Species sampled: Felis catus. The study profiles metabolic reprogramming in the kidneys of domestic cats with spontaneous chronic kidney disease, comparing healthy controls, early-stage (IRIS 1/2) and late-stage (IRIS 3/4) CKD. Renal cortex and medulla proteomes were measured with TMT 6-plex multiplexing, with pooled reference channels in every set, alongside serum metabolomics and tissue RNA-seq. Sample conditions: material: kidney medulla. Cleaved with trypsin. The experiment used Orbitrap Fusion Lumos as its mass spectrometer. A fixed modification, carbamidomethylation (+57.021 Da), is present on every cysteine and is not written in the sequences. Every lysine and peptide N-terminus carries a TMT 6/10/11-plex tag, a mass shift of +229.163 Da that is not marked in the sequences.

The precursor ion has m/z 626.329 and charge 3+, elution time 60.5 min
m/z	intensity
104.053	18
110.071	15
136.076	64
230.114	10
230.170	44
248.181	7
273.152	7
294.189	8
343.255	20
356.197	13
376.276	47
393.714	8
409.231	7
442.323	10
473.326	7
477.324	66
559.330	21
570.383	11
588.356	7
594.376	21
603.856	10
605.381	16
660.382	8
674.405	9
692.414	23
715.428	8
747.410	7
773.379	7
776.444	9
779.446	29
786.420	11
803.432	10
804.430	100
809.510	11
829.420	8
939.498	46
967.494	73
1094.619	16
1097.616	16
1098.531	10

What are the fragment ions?
mz,ion
376.276,y1 +K
477.324,y2 +T
605.381,y3 +Q
692.414,y4 +S
779.446,y5 +S
559.330,b3 +TLD
660.382,b4 +T
747.410,b5 +S
804.430,b6 +G
967.494,b7 +Y
1098.531,b8 +M
588.356,y3-NH3
294.189,y3-H2O^2+
674.405,y4-H2O
786.420,b6-H2O
939.498,a7
230.114,int QT
104.053,immonium M
136.076,immonium Y
230.170,whole tag

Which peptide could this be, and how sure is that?
TLDTSGYMSSQTK
Conf.: 98%

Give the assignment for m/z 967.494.
You are looking at b7 at m/z 967.494, which corresponds to the first 7 residues (TLDTSGY), charge 1+.

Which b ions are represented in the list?
b3, b4, b5, b6, b7 and b8.

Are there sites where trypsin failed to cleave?
No, none.